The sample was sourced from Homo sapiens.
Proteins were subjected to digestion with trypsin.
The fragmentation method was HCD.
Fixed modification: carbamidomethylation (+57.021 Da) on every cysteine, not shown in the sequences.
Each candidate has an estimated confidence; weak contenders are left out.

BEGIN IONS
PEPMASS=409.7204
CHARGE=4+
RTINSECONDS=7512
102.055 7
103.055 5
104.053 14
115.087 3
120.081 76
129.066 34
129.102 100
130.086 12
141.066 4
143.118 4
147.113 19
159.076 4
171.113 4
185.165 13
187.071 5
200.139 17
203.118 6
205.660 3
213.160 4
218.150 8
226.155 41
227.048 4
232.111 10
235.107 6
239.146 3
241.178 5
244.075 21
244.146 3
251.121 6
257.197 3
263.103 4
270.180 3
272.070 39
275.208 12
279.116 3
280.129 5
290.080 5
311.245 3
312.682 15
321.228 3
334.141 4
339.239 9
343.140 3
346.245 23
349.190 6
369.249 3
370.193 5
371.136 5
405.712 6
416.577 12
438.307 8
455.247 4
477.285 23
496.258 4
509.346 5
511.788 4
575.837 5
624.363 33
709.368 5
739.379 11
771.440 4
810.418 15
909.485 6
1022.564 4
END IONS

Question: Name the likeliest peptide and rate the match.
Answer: ECVPKLVADFMAKK
Est. probability: 0.99
Other possibilities: none close

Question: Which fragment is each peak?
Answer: 147.11 y1 +K; 275.21 y2 +K; 346.25 y3 +A; 477.29 y4 +M; 239.15 y4^2; 312.68 y5^2 +F; 739.38 y6 +D; 370.19 y6^2; 810.42 y7 +A; 405.71 y7^2; 909.49 y8 +V; 455.25 y8^2; 1022.56 y9 +L; 511.79 y9^2; 575.84 y10^2 +K; 416.58 y11^3 +P; 290.08 b2 +EC; 129.10 y1-H2O; 130.09 y1-NH3; 257.20 y2-H2O; 272.07 b2-H2O; 371.14 b3-H2O; 709.37 b6-H2O; 102.06 a1; 143.12 int. VA-CO; 159.08 int. AD-CO; 171.11 int. VA; 185.17 int. LV-CO; 187.07 int. AD; 200.14 int. AK; 213.16 int. LV; 226.16 int. PK; 235.11 int. DF-CO; 251.12 int. FM-CO; 263.10 int. DF; 279.12 int. FM; 334.14 int. ADF; 339.24 int. PKL; 438.31 int. VPKL; 509.35 int. PKLVA; 104.05 imm. M; 120.08 imm. F

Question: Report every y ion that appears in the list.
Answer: y1, y2, y3, y4, y5, y6, y7, y8, y9, y10 and y11.

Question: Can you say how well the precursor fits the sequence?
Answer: Theoretical m/z = 409.7204, thus error = 0.0 ppm.

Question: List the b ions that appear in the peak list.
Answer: b2.

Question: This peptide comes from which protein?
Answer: Alcohol dehydrogenase 1A (ADH1A, P07327), residues 327 to 340.